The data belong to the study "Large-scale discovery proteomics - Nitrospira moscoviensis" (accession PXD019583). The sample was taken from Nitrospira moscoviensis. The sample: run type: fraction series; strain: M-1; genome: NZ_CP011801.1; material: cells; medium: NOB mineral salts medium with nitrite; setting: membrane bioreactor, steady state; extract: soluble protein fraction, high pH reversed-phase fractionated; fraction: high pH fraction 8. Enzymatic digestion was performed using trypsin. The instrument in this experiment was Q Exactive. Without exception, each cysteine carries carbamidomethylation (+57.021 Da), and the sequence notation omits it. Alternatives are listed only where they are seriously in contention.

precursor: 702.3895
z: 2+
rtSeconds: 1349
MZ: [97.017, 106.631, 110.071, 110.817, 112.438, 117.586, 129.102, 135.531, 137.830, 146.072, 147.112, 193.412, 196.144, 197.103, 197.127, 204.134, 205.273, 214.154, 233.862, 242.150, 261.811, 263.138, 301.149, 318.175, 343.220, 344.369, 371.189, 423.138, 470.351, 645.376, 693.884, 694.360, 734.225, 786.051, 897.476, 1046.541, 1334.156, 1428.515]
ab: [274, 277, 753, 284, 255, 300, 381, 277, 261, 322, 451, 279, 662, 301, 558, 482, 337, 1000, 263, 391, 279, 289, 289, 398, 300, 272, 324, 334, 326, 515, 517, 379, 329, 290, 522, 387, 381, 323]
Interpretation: QIVSHGHLTLNGK
Probability: 90%
Mods: none
Formula: C61H102N20O18
Mass error: -2.6 ppm
Cleavages seen: 4 of 12
Taxon: Nitrospira moscoviensis
Observed mass: 1402.764 Da
Ion assignments:
  110.071 H immonium
  129.102 y1-H2O
  147.112 y1
  204.134 y2
  214.154 a2
  242.150 b2
  301.149 y3-NH3
  318.175 y3
  371.189 b7-H2O++
  693.884 precursor-NH3++
  1046.541 y10-NH3